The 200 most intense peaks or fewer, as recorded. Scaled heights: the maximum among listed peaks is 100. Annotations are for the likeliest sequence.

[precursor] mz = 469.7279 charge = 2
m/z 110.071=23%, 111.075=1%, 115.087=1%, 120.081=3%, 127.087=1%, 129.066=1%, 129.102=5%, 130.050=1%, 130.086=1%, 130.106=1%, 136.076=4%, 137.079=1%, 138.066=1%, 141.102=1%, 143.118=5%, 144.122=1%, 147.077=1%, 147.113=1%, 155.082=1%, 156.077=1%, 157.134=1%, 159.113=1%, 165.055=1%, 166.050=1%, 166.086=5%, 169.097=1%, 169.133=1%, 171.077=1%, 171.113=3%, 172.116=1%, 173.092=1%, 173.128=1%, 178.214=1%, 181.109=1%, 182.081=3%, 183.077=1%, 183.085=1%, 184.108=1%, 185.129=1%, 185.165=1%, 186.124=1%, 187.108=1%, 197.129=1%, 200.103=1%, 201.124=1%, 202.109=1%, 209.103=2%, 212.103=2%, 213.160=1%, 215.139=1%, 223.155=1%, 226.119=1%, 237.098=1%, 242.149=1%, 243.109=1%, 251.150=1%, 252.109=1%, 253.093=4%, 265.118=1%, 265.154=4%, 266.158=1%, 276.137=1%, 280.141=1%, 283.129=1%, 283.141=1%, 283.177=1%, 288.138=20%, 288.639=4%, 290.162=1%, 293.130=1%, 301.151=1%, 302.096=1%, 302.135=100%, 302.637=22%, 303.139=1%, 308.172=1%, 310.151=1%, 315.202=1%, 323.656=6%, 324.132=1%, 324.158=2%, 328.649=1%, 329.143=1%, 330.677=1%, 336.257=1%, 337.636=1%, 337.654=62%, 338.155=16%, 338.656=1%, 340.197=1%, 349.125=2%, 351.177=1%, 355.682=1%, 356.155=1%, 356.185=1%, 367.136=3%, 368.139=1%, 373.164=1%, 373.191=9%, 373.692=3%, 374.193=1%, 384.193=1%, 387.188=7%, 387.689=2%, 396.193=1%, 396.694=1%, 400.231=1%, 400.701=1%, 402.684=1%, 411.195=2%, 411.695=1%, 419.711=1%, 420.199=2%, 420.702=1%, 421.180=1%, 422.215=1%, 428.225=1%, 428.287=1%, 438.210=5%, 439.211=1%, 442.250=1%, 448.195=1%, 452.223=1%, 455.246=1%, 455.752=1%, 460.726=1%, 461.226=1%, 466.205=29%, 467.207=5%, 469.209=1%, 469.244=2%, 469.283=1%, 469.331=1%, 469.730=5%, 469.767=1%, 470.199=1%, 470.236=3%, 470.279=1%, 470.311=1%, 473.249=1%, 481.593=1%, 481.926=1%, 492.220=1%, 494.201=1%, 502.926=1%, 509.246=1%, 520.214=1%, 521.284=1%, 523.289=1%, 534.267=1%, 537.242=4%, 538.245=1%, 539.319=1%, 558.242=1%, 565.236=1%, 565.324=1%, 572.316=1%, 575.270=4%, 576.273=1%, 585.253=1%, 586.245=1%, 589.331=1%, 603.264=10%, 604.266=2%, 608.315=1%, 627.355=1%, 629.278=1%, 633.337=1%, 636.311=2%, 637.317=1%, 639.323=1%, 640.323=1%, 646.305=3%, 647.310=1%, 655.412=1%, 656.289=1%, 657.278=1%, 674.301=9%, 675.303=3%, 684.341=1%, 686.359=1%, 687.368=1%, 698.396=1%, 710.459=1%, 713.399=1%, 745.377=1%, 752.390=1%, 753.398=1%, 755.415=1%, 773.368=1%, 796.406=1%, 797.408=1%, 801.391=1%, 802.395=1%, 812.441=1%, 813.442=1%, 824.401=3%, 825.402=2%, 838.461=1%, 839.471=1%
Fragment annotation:
y1: 166.086
y2: 265.154
y4: 473.249
y5: 572.316
y6: 686.359
y7: 801.391
b2: 253.093
b3: 367.136
b4: 466.205
b5: 603.264
b5²⁺: 302.135
b6: 674.301
b6²⁺: 337.654
b7: 773.368
b7²⁺: 387.188
b3-H2O: 349.125
b4-H2O: 448.195
b5-H2O: 585.253
b5-H2O²⁺: 293.130
b6-H2O: 656.289
b6-NH3: 657.278
b6-H2O²⁺: 328.649
b6-NH3²⁺: 329.143
a4: 438.210
a5: 575.270
a6: 646.305
a7: 745.377
parent-H2O²⁺: 460.726
parent²⁺: 469.730
int. AV-CO: 143.118
int. AV: 171.113
int. HA-CO: 181.109
int. HA: 209.103
int. VHA: 308.172
int. NVH: 351.177
int. NVHA: 422.215
imm(H): 110.071
imm(F): 120.081
imm(H) M+1: 111.075
int. AV-CO M+1: 144.122
int. AV M+1: 172.116
y2 M+1: 266.158
b5²⁺ M+1: 302.637
b5²⁺ M+2: 303.139
b6²⁺ M+1: 338.155
b6²⁺ M+2: 338.656
b3 M+1: 368.139
b7²⁺ M+1: 387.689
a4 M+1: 439.211
parent-H2O²⁺ M+1: 461.226
b4 M+1: 467.207
parent²⁺ M+1: 470.236
a5 M+1: 576.273
b5 M+1: 604.266
a6 M+1: 647.310
b6 M+1: 675.303
y6 M+1: 687.368
y7 M+1: 802.395
Likeliest peptide: HDNVHAVF
Confidence: 99%
Modifications: none; Formula: C42H59N13O12; Calculated monoisotopic mass: 937.4406 Da; Mass error: +0.7 ppm; Intensity explained: 72%; Backbone bonds with an ion: 7 of 7; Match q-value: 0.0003; Organism: Homo sapiens; Precursor neutral mass: 937.441 Da

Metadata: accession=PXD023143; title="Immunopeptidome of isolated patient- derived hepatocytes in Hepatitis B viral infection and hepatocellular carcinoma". organism=Homo sapiens. These peptides were analyzed without prior protease digestion. MS2 spectra: HCD, acquired on Orbitrap Fusion Lumos.